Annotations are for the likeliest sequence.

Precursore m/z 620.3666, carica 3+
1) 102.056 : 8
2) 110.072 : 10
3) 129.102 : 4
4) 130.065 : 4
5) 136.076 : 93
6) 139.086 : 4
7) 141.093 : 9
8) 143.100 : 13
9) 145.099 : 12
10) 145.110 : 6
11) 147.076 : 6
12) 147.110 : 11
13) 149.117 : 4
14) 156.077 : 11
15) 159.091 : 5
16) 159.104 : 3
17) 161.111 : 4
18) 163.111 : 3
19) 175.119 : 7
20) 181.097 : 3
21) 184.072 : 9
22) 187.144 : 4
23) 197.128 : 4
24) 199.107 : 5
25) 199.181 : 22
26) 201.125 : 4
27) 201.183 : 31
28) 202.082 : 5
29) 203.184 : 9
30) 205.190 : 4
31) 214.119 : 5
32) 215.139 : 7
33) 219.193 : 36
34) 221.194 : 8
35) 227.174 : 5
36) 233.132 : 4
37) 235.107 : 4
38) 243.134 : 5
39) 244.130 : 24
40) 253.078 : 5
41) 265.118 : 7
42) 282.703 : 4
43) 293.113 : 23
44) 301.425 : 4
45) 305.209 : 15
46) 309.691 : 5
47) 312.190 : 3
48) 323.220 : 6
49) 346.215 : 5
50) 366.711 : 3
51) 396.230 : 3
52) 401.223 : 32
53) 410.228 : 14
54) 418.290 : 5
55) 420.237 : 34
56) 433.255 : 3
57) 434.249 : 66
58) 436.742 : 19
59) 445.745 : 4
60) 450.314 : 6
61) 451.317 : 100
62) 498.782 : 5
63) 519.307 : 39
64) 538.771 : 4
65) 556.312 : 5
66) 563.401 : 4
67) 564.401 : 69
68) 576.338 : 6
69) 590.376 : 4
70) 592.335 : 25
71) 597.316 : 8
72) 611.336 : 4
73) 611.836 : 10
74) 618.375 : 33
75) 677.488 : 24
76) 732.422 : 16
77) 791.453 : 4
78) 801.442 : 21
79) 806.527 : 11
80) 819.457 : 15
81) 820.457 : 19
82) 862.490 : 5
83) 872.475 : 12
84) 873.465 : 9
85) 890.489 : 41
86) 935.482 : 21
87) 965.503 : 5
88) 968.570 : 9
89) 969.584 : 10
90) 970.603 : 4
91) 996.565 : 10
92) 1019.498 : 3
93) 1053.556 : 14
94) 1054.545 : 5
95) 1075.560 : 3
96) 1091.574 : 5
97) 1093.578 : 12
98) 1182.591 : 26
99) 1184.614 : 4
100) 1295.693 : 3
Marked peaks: {"102.06": "imm E", "136.08": "imm Y", "184.07": "NS-H2O internal", "199.18": "II-CO internal", "202.08": "NS internal", "214.12": "VN internal", "215.14": "EI-CO internal", "227.17": "II internal", "235.11": "AY internal", "243.13": "EI internal", "265.12": "YE-CO internal", "282.70": "y2^2", "293.11": "YE internal", "420.24": "b1", "451.32": "y1", "519.31": "b2", "564.40": "y2", "590.38": "a3", "618.38": "b3", "677.49": "y3", "732.42": "b4", "791.45": "a5", "801.44": "b5-H2O", "806.53": "y4", "819.46": "b5", "862.49": "a6", "872.48": "b6-H2O", "873.47": "b6-NH3", "890.49": "b6", "969.58": "y5", "1053.56": "b7", "1182.59": "b8", "1295.69": "b9"}
Best candidate: [iTRAQ8plex]-DVVNSAYEIIK[iTRAQ8plex], probability 99%
Modified residues: an iTRAQ 8-plex tag on the N-terminus and an iTRAQ 8-plex tag on K11 | Precursor neutral mass: 1858.078 Da | Order not fixed by the main ion series: none

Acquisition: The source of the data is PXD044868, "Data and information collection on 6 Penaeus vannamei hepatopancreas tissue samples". Sample organism: Penaeus vannamei. enzyme=trypsin. Tandem mass spectra were obtained on Q Exactive HF.